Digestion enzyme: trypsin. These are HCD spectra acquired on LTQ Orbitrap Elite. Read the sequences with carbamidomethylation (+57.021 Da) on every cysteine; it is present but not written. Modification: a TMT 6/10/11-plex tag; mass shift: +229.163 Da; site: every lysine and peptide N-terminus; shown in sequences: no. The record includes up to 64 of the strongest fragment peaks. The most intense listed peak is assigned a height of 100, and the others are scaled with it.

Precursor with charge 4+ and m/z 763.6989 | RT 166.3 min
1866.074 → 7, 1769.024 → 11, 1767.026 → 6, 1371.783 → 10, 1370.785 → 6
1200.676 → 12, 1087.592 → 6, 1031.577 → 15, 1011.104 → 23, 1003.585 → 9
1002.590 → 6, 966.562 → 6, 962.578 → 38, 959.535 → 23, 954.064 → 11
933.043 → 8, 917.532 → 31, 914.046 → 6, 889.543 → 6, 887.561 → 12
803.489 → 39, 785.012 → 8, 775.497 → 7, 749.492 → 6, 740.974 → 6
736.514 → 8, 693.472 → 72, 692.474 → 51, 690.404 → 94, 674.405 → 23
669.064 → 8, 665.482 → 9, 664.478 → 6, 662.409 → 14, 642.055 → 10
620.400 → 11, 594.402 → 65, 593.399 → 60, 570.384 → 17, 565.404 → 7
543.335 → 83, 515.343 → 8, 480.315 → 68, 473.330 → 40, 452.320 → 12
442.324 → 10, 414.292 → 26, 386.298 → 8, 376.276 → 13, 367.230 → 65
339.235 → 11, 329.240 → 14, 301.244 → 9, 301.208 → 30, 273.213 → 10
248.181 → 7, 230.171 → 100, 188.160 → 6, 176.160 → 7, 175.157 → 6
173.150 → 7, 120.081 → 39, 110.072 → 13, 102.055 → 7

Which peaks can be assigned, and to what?
376.276 [y1], 473.330 [y2], 620.400 [y3], 887.561 [y6], 749.492 [y9++], 785.012 [y10++], 914.046 [y12++], 962.578 [y13++], 642.055 [y13+++], 1011.104 [y14++], 674.405 [y14+++], 301.208 [b1], 414.292 [b2], 543.335 [b3], 690.404 [b4], 803.489 [b5], 917.532 [b6], 1031.577 [b7], 740.974 [y9-NH3++], 954.064 [y13-NH3++], 1002.590 [y14-NH3++], 273.213 [a1], 386.298 [a2], 515.343 [a3], 662.409 [a4], 775.497 [a5], 889.543 [a6], 1003.585 [a7], 102.055 [Imm-E], 120.081 [Imm-F], 230.171 [intact tag]

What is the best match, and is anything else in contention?
1. AIEFLNNPPEEAPRKPGIFPK	99%

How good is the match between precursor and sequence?
By calculation the m/z is 763.6954, which means an error of +4.6 ppm.

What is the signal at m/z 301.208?
m/z 301.208 is assigned as b1, that is, the first residue (A), charge 1+.

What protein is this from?
La-related protein 7 (Larp7, Q05CL8), residues 176 to 196; it is shared, with other genes numbering 1.